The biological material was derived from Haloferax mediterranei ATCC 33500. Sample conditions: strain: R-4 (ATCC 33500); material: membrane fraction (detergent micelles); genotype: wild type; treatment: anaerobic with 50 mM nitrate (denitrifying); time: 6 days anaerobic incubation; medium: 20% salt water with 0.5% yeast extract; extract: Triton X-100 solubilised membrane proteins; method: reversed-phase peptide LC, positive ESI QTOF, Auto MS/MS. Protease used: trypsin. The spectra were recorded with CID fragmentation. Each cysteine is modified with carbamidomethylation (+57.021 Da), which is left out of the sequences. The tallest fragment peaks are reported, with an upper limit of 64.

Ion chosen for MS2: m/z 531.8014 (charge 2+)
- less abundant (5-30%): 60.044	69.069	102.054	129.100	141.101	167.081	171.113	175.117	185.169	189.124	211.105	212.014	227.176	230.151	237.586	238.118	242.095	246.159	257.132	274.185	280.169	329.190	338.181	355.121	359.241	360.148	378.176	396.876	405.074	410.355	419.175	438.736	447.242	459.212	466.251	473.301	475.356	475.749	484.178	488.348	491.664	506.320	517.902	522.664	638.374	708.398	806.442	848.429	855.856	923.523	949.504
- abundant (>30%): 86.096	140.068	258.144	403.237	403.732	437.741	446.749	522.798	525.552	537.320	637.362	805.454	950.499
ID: IGSPATVVYR, probability 99%
Mods: none
Molecular formula: C48H79N13O14
Error: +1.2 ppm
Backbone bonds with an ion: 7 of 9
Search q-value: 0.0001
Source protein: Magnesium chelatase (HFX_1268, I3R421)
Protein positions: 661-670
Protein's organism: Haloferax mediterranei
Measured neutral mass: 1061.588 Da
Explained peaks:
- immonium S, 60.044
- immonium L/I, 86.096
- b2, 171.113
- y1, 175.117
- a3, 230.151
- b3, 258.144
- y2, 338.181
- y7^2+, 403.237
- y8-H2O^2+, 437.741
- y8^2+, 446.749
- y9-H2O^2+, 466.251
- prec-H2O^2+, 522.798
- y5, 637.362
- y6, 708.398
- y7, 805.454
- y9, 949.504